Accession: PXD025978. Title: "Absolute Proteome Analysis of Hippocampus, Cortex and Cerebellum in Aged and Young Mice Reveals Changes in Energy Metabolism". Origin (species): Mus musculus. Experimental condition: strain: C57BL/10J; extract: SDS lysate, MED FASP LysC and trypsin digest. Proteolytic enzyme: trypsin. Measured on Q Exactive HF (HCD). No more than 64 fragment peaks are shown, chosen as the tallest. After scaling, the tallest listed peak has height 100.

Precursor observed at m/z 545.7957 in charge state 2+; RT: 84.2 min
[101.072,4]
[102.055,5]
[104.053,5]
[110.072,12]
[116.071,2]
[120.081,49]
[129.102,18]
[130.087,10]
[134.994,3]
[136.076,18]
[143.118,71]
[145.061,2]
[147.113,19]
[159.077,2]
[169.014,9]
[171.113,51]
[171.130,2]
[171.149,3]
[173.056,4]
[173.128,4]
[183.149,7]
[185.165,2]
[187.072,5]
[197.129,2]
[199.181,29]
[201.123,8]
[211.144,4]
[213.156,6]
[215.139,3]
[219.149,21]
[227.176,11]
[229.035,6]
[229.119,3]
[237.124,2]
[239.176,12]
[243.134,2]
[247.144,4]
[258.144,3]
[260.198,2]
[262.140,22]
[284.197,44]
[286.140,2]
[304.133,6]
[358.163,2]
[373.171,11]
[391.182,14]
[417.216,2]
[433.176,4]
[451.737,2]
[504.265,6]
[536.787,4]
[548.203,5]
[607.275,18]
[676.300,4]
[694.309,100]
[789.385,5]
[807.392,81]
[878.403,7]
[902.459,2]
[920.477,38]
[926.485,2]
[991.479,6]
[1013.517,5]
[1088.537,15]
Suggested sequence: GLLLSCIEDK (confidence 0.99)
Chemical formula: C47H83N11O16S | Calculated mass: 1089.5740 Da | Error: +2.6 ppm | Share of listed intensity explained: 72% | Backbone bonds with an ion: 8 of 9 | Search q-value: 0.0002 | Organism: Mus musculus | Order not fixed by the main ion series: G1-L2
Fragment ions: 102.06 -> imm(E), 129.10 -> y1-18, 130.09 -> y1-17, 143.12 -> a2, 147.11 -> y1, 171.11 -> b2, 173.13 -> internal LS-28, 199.18 -> internal LL-28, 201.12 -> internal LS, 215.14 -> internal IE-28, 227.18 -> internal LL, 243.13 -> internal IE, 262.14 -> y2, 284.20 -> b3, 304.13 -> internal LSC, 358.16 -> internal IED, 373.17 -> y3-18, 391.18 -> y3, 417.22 -> internal LLSC, 433.18 -> internal SCIE, 451.74 -> y8-18^2+, 504.27 -> y4, 536.79 -> precursor-18^2+, 607.28 -> y5, 676.30 -> y6-18, 694.31 -> y6, 789.39 -> y7-18, 807.39 -> y7, 902.46 -> y8-18, 920.48 -> y8